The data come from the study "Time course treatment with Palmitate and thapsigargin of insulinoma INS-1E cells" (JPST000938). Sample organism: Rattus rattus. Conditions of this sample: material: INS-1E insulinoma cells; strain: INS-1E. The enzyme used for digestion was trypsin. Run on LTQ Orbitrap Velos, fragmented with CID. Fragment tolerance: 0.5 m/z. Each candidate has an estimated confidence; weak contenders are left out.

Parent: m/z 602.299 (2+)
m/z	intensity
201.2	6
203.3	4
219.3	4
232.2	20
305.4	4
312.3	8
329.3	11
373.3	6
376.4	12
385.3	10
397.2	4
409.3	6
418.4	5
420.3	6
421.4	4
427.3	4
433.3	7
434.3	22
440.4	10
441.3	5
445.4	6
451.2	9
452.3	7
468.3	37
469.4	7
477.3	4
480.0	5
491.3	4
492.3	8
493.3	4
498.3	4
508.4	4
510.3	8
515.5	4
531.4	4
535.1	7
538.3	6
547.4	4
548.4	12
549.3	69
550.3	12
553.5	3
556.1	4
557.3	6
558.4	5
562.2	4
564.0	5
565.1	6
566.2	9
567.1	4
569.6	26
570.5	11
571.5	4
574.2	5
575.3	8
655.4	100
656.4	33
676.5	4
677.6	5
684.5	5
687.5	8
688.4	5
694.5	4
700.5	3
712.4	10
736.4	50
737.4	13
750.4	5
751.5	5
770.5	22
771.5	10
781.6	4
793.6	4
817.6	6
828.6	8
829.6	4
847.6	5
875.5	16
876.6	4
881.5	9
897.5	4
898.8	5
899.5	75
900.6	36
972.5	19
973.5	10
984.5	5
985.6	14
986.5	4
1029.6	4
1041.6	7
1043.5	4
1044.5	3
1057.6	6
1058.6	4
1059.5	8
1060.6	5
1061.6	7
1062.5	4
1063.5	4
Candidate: (itraq8)-EDYYPGR
Probability correct: 0.99
Cleavages seen: 6 of 6; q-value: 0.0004; From protein: Prickle planar cell polarity protein 2 (Prickle2, A0ABK0LLG8); Location: 470-476; Order not shown by the fragments: none
Fragment matches: {"y2": 232.2, "y3-NH3": 312.3, "y3": 329.3, "b1": 434.3, "y4": 492.3, "b2-H2O": 531.4, "b2": 549.3, "b2 13C": 550.3, "y5": 655.4, "y5 13C": 656.4, "b3-H2O": 694.5, "b3": 712.4, "y6": 770.5, "y6 13C": 771.5, "b4": 875.5, "b4 13C": 876.6, "b5": 972.5, "b5 13C": 973.5, "b6": 1029.6}